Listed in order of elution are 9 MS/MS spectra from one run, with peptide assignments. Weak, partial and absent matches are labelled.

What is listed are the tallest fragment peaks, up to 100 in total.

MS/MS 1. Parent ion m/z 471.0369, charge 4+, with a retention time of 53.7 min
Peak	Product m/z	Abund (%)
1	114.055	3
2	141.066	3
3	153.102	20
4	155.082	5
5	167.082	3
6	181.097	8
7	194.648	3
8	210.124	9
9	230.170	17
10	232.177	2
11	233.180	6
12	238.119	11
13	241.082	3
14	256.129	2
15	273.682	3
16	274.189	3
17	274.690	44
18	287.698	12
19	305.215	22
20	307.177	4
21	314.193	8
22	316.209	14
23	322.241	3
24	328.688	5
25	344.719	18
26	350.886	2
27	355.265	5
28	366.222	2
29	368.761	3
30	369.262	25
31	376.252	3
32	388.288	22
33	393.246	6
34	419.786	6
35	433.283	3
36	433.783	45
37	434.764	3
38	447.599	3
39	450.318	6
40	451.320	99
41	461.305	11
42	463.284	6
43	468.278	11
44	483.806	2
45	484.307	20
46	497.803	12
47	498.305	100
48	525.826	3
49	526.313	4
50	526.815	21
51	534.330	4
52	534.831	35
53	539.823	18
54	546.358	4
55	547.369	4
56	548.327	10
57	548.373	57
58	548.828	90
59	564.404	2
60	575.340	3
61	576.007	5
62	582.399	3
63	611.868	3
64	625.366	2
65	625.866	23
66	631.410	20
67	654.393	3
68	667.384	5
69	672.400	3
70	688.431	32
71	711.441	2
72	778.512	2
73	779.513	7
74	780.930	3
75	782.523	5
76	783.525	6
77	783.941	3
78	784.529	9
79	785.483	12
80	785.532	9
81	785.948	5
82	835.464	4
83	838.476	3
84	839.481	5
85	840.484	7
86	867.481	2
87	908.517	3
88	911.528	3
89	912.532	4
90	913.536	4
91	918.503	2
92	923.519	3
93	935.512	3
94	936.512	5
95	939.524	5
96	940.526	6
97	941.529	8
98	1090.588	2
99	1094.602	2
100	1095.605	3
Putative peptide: (+304.21)-K(+304.21)EETPGT(-18.01)PK(+304.21)
Reliability: 90%
Not ruled out: none
Peaks accounted for: internal GT(-18.01) 141.07, internal T(-18.01)P-CO 153.10, internal PG 155.08, internal T(-18.01)P 181.10, internal PGT(-18.01) 238.12, internal TPG 256.13, y2^2+ 274.69, tag ion 305.22, y3^2+ 316.21, y4^2+ 344.72, b1^2+ 369.26, y5^2+ 393.25, b2^2+ 433.78, y6-H2O^2+ 434.76, y1 451.32, b3^2+ 498.31, b4-H2O^2+ 539.82, y2 548.37, b4^2+ 548.83, b6^2+ 625.87, y3 631.41, b7^2+ 667.38, y4 688.43, y5 785.48

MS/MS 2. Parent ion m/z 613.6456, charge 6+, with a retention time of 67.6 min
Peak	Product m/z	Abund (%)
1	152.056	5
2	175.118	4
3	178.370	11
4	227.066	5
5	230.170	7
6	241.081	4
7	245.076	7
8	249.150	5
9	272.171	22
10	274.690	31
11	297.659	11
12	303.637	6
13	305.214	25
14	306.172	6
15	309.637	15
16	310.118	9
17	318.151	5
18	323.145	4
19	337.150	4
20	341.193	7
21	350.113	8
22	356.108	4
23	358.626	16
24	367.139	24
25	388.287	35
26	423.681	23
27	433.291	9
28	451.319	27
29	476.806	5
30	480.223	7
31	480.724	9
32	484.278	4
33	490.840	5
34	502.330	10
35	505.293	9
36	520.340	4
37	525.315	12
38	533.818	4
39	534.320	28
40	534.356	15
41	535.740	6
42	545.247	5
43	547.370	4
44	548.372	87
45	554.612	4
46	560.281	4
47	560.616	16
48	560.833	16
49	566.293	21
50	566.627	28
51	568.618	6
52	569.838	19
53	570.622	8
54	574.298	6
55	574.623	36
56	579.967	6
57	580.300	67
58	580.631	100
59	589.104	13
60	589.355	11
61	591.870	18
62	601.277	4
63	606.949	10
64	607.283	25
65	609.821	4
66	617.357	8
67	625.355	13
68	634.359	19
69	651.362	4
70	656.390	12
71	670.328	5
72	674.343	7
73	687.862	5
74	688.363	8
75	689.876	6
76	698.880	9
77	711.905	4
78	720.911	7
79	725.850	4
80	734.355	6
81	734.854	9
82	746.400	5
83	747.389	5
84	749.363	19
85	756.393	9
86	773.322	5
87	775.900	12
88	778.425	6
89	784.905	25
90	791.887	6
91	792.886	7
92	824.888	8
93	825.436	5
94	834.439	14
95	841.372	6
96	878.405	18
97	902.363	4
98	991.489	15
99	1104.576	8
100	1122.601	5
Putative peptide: (+304.21)-QK(+304.21)S(+79.97)DAEEDGVTGSQDEEDSK(+304.21)PK(+304.21) as its M+1 isotope
Reliability: 85%
Not ruled out: (+304.21)-QK(+304.21)SDAEEDGVTGS(+79.97)QDEEDSK(+304.21)PK(+304.21) as its M+1 isotope, 5%
Positional isomers that this scan does not fully resolve.
Peaks accounted for for the first candidate: y2^2+ 274.69, tag ion 305.21, b2^2+ 433.29, y1 451.32, y3^2+ 490.84, b4-H3PO4^2+ 525.32, y4^2+ 534.36, y2 548.37, b5-H3PO4^2+ 560.83, b4^2+ 574.30, y5^2+ 591.87, b5^2+ 609.82, b6-H3PO4^2+ 625.36, y6^2+ 656.39, b6^2+ 674.34, b7-H3PO4^2+ 689.88, y7-H2O^2+ 711.91, y7^2+ 720.91, b8-H3PO4^2+ 747.39, b9-H3PO4^2+ 775.90, y8^2+ 778.43, b9^2+ 824.89, b10-H3PO4^2+ 825.44

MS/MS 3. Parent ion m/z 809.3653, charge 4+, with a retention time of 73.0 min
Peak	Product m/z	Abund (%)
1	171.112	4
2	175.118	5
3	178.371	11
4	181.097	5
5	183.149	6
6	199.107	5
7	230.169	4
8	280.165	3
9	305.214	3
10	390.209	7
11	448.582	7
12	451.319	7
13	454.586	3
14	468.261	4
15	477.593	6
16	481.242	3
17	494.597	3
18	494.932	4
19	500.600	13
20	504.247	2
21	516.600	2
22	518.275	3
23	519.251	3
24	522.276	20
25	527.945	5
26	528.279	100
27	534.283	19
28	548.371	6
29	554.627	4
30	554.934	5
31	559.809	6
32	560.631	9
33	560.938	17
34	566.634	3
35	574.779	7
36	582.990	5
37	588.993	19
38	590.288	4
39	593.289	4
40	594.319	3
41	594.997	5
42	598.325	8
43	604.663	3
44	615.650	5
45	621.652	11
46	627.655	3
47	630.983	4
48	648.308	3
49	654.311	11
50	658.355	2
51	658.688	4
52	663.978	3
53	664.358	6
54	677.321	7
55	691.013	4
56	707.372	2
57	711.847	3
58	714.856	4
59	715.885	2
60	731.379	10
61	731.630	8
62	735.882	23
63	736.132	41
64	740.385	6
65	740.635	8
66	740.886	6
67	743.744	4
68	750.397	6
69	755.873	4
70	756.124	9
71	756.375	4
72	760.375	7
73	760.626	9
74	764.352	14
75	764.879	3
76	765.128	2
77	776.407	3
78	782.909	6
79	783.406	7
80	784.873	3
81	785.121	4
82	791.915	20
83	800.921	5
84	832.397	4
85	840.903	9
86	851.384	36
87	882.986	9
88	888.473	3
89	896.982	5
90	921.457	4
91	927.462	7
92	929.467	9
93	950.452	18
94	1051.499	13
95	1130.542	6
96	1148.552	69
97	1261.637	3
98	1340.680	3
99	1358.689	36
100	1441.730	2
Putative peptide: (+304.21)-LREQGTES(+79.97)RSS(+79.97)T(+79.97)PLPTVSSSAENTR
Reliability: 35%
Not ruled out: (+304.21)-LREQGTESRS(+79.97)S(+79.97)T(+79.97)PLPTVSSSAENTR, 20%; (+304.21)-LREQGTES(+79.97)RS(+79.97)ST(+79.97)PLPTVSSSAENTR, 20%; (+304.21)-LREQGTES(+79.97)RS(+79.97)S(+79.97)TPLPTVSSSAENTR, 5%
Positional isomers that this scan does not fully resolve.
Peaks accounted for for the first candidate: y1 175.12, tag ion 305.21, y3 390.21, b9^3+ 481.24, y4 519.25, b7^2+ 559.81, y11^2+ 574.78, y5 590.29, b8-H3PO4^2+ 594.32, y6 677.32, b10-H3PO4^2+ 715.89, b10-H2O^2+ 755.87, b10-H2O^2+ iso1 756.38, y7 764.35, b10^2+ 764.88, precursor-H3PO4^4+ 784.87, precursor-H3PO4^4+ iso1 785.12, y8 851.38, y9 950.45, y10 1051.50, y11-H2O 1130.54, y11 1148.55, y12 1261.64, y13-H2O 1340.68, y13 1358.69

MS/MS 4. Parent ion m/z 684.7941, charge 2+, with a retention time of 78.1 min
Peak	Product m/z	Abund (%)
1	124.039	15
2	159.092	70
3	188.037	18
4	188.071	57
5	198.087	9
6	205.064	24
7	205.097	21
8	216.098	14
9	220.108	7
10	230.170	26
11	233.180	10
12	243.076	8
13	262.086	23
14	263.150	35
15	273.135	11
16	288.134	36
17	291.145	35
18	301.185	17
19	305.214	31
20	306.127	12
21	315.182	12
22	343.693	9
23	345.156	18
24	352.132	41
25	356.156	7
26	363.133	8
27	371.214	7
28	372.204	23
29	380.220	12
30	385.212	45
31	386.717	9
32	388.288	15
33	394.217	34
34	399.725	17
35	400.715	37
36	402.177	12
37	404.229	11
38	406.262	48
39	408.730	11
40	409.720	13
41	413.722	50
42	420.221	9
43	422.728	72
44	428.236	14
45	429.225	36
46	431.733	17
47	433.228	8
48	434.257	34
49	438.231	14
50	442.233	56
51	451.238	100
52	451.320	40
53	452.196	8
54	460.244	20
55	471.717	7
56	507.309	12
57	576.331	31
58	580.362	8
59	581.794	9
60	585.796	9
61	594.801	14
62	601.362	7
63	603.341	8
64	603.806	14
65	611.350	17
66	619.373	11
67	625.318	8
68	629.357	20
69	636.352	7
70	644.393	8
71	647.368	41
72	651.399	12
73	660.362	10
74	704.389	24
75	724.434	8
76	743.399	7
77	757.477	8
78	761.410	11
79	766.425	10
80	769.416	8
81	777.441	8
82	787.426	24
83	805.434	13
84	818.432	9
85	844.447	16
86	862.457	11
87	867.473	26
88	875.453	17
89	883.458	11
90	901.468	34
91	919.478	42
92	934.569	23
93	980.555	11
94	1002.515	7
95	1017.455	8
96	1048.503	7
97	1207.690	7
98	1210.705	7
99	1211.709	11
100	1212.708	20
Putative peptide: (+304.21)-TTS(+79.97)AGTGGM(+15.99)W
Reliability: 95%
Not ruled out: none
Peaks accounted for: imm(W) 159.09, y1 205.10, y2-CH4SO 288.13, tag ion 305.21, y3-CH4SO 345.16, y2 352.13, y4-CH4SO 402.18, b1 406.26, b2 507.31, b3-H3PO4 576.33, b4-H3PO4 647.37, b5-H3PO4 704.39, b6-H3PO4 805.43, b7-H3PO4 862.46, b8-H3PO4 919.48, b8 1017.46

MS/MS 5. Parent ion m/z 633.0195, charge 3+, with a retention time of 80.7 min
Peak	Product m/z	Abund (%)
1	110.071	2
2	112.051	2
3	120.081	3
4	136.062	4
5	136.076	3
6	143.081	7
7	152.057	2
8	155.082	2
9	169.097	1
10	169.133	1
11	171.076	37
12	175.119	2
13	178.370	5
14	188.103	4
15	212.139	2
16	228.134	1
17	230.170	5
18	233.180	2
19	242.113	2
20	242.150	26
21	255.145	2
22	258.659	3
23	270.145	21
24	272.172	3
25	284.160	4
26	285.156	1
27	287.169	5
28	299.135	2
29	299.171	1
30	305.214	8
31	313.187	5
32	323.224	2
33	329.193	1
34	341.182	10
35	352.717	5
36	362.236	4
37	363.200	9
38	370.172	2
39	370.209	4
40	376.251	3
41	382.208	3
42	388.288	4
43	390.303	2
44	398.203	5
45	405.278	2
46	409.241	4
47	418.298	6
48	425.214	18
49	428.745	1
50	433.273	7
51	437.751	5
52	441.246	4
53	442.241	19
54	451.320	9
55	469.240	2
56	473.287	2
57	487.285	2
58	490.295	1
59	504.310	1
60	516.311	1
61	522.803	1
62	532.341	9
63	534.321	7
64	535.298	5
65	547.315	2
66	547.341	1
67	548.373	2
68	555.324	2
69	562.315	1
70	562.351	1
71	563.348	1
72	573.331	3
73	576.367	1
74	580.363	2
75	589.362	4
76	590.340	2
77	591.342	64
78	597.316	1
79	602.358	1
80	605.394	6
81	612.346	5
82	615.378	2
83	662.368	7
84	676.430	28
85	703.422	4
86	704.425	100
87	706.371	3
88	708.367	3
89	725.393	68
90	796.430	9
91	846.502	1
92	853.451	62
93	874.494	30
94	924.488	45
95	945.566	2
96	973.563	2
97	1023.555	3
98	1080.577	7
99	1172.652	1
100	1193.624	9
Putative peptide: (+304.21)-GATGLP(+15.99)GVAGAP(+15.99)GLP(+15.99)GPR
Reliability: 90%
Not ruled out: none
Peaks accounted for: internal P(+15.99)G-CO 143.08, internal GP 155.08, internal P(+15.99)G 171.08, y1 175.12, internal GVA 228.13, internal GAP(+15.99) 242.11, y2-NH3 255.15, internal P(+15.99)GV 270.15, y2 272.17, internal GLP(+15.99) 284.16, internal GVAG 285.16, internal GAP(+15.99)G 299.14, internal VAGA 299.17, tag ion 305.21, y3 329.19, internal GLP(+15.99)G 341.18, b1 362.24, y7^2+ 363.20, internal P(+15.99)GVAG 398.20, a2 405.28, y4-NH3 425.21, b2 433.27, y4 442.24, internal P(+15.99)GVAGA 469.24, b3-H2O 516.31, b3 534.32, y5 555.32, a4 563.35, b4-H2O 573.33, b4 591.34, y13^2+ 597.32, y6 612.35, a5 676.43, b5 704.43, y7-NH3 708.37, y7 725.39, y8 796.43, a7 846.50, y9 853.45, b7 874.49, y10 924.49, a8 945.57, b8 973.56, y11 1023.56, y12 1080.58, b11 1172.65, y13 1193.62

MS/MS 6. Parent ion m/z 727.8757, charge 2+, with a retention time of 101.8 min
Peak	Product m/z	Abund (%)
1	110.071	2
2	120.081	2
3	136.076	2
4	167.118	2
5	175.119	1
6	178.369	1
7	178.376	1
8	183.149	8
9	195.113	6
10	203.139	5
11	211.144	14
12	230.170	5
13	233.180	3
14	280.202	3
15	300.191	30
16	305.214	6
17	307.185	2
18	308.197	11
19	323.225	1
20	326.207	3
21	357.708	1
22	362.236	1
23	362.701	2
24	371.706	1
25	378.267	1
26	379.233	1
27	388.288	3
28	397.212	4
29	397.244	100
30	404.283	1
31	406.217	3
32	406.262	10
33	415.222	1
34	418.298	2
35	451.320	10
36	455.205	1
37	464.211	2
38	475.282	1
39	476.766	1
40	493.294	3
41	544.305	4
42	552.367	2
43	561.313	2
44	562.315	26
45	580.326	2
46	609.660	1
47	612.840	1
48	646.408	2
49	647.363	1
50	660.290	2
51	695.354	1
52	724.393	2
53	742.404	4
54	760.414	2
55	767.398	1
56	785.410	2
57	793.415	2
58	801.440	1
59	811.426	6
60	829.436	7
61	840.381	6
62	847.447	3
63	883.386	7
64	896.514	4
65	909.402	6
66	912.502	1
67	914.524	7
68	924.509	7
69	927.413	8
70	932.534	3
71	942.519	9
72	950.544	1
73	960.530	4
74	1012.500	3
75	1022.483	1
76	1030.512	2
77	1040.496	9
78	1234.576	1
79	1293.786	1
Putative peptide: (+304.21)-TSS(+79.97)PTSLPPLA
Reliability: 95%
Not ruled out: none
Peaks accounted for: internal PP-CO 167.12, internal LP-CO 183.15, internal PP 195.11, y2 203.14, internal LP 211.14, y3 300.19, tag ion 305.21, internal LPP 308.20, a1 378.27, y4-H2O 379.23, y4 397.24, b1 406.26, b2-H2O 475.28, b2 493.29, b3-H3PO4 562.32, b3 660.29, b5-H3PO4 760.41, b5-H2O 840.38, b6-H3PO4 847.45, b6-H2O 927.41, b7-H3PO4 960.53, b7-H2O 1040.50

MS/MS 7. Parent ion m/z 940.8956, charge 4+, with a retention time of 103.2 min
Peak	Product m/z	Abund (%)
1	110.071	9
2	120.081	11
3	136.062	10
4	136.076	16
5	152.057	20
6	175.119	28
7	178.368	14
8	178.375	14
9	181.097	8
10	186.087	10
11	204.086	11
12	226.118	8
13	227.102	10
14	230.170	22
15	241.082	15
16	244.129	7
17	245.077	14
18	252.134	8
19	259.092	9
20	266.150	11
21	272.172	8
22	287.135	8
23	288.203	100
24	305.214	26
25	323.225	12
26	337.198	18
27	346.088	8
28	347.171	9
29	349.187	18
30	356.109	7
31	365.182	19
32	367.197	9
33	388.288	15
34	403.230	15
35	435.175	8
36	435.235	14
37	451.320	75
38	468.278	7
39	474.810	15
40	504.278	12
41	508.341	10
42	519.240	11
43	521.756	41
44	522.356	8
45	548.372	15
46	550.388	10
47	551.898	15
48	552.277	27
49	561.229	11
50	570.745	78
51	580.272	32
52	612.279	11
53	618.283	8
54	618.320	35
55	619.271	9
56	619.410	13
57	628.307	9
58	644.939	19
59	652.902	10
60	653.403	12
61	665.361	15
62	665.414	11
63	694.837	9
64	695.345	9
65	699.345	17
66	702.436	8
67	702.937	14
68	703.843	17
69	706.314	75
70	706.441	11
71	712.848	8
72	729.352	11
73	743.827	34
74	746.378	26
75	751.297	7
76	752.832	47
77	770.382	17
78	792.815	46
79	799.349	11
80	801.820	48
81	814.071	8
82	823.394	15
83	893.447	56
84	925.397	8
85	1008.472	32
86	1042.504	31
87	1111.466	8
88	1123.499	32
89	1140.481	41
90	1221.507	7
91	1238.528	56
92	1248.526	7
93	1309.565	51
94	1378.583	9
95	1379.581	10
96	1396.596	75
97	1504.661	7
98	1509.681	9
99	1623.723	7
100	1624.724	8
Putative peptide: (+304.21)-C(+57.02)DGS(+79.97)PRT(+79.97)PPS(+79.97)TPPATANLSADDDFQNTDLR
Reliability: 70%
Not ruled out: (+304.21)-C(+57.02)DGS(+79.97)PRT(+79.97)PPST(+79.97)PPATANLSADDDFQNTDLR, 25%
Positional isomers that this scan does not fully resolve.
Peaks accounted for for the first candidate: imm(F) 120.08, y1 175.12, internal AN 186.09, y4-NH3^2+ 244.13, internal PPA 266.15, internal TAN 287.14, y2 288.20, tag ion 305.21, internal DDD 346.09, y6-NH3^2+ 365.18, internal TPPA 367.20, y3 403.23, internal PRT(+79.97) 435.18, y4 504.28, a2 552.28, b7-H3PO4^2+ 570.75, b2 580.27, y5 618.32, b4-H3PO4 706.31, y6-NH3 729.35, y6 746.38, b10-H3PO4^2+ 751.30, b11-H3PO4^2+ 801.82, y7 893.45, y8 1008.47, y9 1123.50, b7-H3PO4 1140.48, y10-NH3 1221.51, y10 1238.53, y11 1309.57, y12-H2O 1378.58, y12-NH3 1379.58, y12 1396.60, y13 1509.68, y14 1623.72, y14 iso1 1624.72

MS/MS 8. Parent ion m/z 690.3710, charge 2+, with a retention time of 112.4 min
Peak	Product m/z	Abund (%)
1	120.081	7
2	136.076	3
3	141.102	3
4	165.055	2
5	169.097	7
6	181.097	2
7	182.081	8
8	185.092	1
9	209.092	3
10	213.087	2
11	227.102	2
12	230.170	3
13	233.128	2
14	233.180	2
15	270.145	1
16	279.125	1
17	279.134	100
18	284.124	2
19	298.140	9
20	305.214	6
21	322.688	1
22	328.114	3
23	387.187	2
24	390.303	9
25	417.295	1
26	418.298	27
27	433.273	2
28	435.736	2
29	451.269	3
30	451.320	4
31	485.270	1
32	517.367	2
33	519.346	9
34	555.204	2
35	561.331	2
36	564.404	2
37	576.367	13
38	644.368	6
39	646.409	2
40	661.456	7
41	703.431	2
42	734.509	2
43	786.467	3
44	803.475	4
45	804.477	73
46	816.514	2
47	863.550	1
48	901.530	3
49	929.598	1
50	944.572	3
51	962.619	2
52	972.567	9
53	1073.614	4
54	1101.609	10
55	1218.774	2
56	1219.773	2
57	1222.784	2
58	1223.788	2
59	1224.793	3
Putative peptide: (+304.21)-ITGLDPAEPY
Reliability: 99%
Not ruled out: none
Peaks accounted for: imm(Y) 136.08, internal PA-CO 141.10, internal PA 169.10, y1 182.08, internal DP-CO 185.09, internal EP-H2O 209.09, internal DP 213.09, internal EP 227.10, y2 279.13, internal DPA 284.12, internal PAE 298.14, tag ion 305.21, internal TGLD 387.19, a1 390.30, b1 418.30, b2 519.35, b3 576.37, b5-H2O 786.47, b5 804.48, b6 901.53, a7 944.57, b7 972.57, a8 1073.61, b8 1101.61

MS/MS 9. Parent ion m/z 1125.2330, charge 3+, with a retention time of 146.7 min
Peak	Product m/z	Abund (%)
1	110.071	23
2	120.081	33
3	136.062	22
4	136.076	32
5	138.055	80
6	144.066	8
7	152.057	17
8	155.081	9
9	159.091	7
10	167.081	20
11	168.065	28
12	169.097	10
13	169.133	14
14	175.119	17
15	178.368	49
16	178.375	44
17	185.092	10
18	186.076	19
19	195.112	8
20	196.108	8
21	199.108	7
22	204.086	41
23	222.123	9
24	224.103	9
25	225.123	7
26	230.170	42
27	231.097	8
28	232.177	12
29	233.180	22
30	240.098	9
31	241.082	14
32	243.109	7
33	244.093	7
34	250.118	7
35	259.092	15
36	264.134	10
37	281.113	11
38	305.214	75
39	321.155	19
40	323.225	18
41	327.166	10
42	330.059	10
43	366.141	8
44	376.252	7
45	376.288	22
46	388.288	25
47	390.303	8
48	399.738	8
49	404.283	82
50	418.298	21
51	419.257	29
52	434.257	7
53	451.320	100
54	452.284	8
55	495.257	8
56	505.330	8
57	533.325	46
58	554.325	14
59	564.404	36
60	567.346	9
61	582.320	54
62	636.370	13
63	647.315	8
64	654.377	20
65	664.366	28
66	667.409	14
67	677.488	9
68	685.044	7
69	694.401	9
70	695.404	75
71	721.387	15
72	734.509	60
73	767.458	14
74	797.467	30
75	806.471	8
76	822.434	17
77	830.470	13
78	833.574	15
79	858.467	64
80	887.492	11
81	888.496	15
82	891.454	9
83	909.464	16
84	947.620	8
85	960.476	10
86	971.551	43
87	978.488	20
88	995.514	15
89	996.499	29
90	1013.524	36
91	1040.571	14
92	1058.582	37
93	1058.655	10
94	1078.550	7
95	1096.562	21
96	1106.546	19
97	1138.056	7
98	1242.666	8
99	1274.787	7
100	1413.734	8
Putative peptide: (+304.21)-NYLYLSPSGNTS(+79.97)PPGS(+79.97)PTQNVGLLK(+304.21) as its M+1 isotope
Reliability: 75%
Not ruled out: (+304.21)-NYLYLSPSGNTS(+79.97)PPGSPT(+79.97)QNVGLLK(+304.21) as its M+1 isotope, 10%; (+304.21)-NYLYLSPSGNT(+79.97)SPPGS(+79.97)PTQNVGLLK(+304.21) as its M+1 isotope, 5%
Positional isomers that this scan does not fully resolve.
Peaks accounted for for the first candidate: imm(Y) 136.08, tag ion 305.21, internal PTQ 327.17, b1 419.26, y1 451.32, a2 554.33, y2 564.40, b2 582.32, a3 667.41, y3 677.49, b3 695.40, y4 734.51, y13-H3PO4^2+ 797.47, a4 830.47, y5 833.57, b4 858.47, y6 947.62, b5 971.55, b6-H2O 1040.57, b6 1058.58, y7-NH3 1058.66, b8 1242.67, b10 1413.73

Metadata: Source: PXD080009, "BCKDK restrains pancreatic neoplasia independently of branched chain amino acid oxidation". Material from Mus musculus was analysed. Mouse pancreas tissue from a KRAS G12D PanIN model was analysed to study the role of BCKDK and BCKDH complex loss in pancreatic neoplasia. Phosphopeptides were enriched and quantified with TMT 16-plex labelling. Pancreas ground under liquid nitrogen, lysed with SDC, S-trap tryptic digestion, TMTpro 16-plex labelling, Fe-NTA phosphopeptide enrichment, nanoLC Orbitrap Fusion Lumos with FAIMS, DDA hrMS2. Experimental condition: material: pancreas tissue; extract: phosphopeptide enrichment (Fe-NTA). Proteins were proteolysed with trypsin. MS instrument: Orbitrap Fusion Lumos | fragmentation: HCD.